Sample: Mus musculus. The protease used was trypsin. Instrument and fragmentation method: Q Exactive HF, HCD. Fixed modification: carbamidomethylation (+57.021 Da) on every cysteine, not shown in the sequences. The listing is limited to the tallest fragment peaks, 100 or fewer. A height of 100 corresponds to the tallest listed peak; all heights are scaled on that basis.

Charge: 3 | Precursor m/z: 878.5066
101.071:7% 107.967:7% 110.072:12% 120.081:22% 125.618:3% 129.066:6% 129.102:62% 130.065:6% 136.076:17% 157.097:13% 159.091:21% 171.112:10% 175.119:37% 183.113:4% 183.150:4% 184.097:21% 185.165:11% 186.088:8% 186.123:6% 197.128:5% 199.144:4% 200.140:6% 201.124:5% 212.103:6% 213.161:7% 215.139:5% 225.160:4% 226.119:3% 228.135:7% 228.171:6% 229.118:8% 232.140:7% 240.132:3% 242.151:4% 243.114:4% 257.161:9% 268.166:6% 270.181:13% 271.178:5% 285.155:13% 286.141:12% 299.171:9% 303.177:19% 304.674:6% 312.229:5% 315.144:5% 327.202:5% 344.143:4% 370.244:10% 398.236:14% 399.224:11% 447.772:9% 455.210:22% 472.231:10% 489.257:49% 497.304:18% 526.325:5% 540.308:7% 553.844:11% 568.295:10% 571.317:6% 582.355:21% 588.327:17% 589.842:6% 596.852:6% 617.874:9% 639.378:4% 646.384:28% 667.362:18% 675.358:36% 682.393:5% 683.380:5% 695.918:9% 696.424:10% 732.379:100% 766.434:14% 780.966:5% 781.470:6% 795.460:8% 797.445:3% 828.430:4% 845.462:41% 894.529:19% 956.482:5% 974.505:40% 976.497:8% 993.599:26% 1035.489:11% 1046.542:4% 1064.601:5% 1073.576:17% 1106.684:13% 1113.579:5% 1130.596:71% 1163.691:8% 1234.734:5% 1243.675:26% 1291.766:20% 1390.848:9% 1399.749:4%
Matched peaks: {"101.071": "imm Q", "129.066": "int GA", "129.102": "int GV-CO", "157.097": "int GV", "159.091": "imm W", "171.112": "int IG", "175.119": "y1", "185.165": "int LV-CO", "186.088": "int GAG", "197.128": "int VP", "199.144": "int VV", "201.124": "int VE-CO", "213.161": "int LV", "228.135": "int AGV", "228.171": "b2", "229.118": "int VE", "242.151": "int IGA", "270.181": "int VIG", "285.155": "int GAGV", "286.141": "int GVE", "299.171": "int IGAG", "303.177": "y2", "312.229": "int LVV", "315.144": "int WQ", "327.202": "int GVIG", "398.236": "b6++", "399.224": "int IGVE", "447.772": "b7++", "472.231": "y3-NH3", "489.257": "y3", "497.304": "b8++", "553.844": "b9++", "568.295": "int PEK[Succinyl]L", "582.355": "b10++", "588.327": "y4", "617.874": "b11++", "646.384": "b12++", "667.362": "int PEK[Succinyl]LV", "675.358": "y5", "695.918": "b13++", "696.424": "b13++ iso1", "732.379": "y6", "766.434": "int PEK[Succinyl]LVV", "780.966": "b15++", "781.470": "b15++ iso1", "795.460": "b6", "828.430": "y7-NH3", "845.462": "y7", "894.529": "b7", "974.505": "y8", "993.599": "b8", "1073.576": "y9", "1106.684": "b9", "1130.596": "y10", "1234.734": "b11", "1243.675": "y11", "1291.766": "b12"}
Interpretation: KVPEK[Succinyl]LVVIGAGVIGVELGSVWQR
Chance of being right: 98%
PTMs: succinylation on K5
Formula: C121H201N31O34
Calculated mass: 2632.4952 Da
Precursor mass error: +1.0 ppm
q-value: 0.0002
Measured neutral mass: 2632.498 Da